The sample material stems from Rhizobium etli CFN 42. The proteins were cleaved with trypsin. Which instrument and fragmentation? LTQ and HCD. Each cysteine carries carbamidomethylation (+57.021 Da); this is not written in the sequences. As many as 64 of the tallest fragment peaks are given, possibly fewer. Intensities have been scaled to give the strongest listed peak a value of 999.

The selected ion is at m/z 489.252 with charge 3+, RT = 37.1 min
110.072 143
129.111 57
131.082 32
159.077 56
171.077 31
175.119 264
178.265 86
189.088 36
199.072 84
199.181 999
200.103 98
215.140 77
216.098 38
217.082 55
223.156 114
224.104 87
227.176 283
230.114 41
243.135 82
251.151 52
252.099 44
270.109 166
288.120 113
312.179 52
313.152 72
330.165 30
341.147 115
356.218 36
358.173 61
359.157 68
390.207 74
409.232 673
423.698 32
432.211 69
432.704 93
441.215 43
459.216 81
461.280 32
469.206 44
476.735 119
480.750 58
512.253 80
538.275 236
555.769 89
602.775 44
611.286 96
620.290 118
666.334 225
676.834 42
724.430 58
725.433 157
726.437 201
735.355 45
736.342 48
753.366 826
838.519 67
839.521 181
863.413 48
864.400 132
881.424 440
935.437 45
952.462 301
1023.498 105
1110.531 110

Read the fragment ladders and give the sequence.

The precursor appears at m/z 489.252 with charge 3+; its neutral mass is 1464.734 Da.

y series, C-terminal residue first, counted from water plus a proton (19.018):
y1 175.119: +156.101 = R
y2 312.179: +137.060 = H
y3 409.232: +97.053 = P
y4 538.275: +129.043 = E
y5 666.334: +128.059 = Q
y6 753.366: +87.032 = S
y7 881.424: +128.058 = Q
y8 952.462: +71.038 = A
y9 1023.498: +71.036 = A
y10 1110.531: +87.033 = S
From the end of the y ladder to the whole peptide (MH+): 355.21 = residues left unassigned

b ions: N-terminus first, starting mass one proton (1.007):
b2 227.176: +226.169 = tentatively L/I + L/I
b3 356.218: +129.042 = E

Together the steps give (226.169 Da)ESAAQSQEPHR, with each open stretch written as its mass.

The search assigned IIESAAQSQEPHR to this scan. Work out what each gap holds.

- II: calculated 226.168, observed 226.169
The peptide's calculated mass is 1464.732 Da.

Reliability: high, 99%
Assigned peaks: 110.072 Imm-H, 131.082 internal-SA-CO, 159.077 internal-SA, 175.119 y1+, 189.088 internal-ES-CO, 199.072 internal-ES-H2O, 199.181 a2+, 200.103 internal-AQ, 215.140 internal-IE-CO, 216.098 internal-QS, 217.082 internal-ES, 227.176 b2+, 230.114 internal-SAA, 243.135 internal-IE, 270.109 internal-ESA-H2O, 288.120 internal-ESA, 312.179 y2+, 330.165 internal-IES, 356.218 b3+, 358.173 internal-SAAQ, 359.157 internal-ESAA, 409.232 y3+, 432.211 y7-H2O++, 432.704 y7-NH3++, 441.215 y7++, 476.735 y8++, 512.253 y9++, 538.275 y4+, 555.769 y10++, 611.286 y11-H2O++, 620.290 y11++, 666.334 y5+, 676.834 y12++, 735.355 y6-H2O+, 736.342 y6-NH3+, 753.366 y6+, 863.413 y7-H2O+, 864.400 y7-NH3+, 881.424 y7+, 935.437 y8-NH3+, 952.462 y8+, 1023.498 y9+, 1110.531 y10+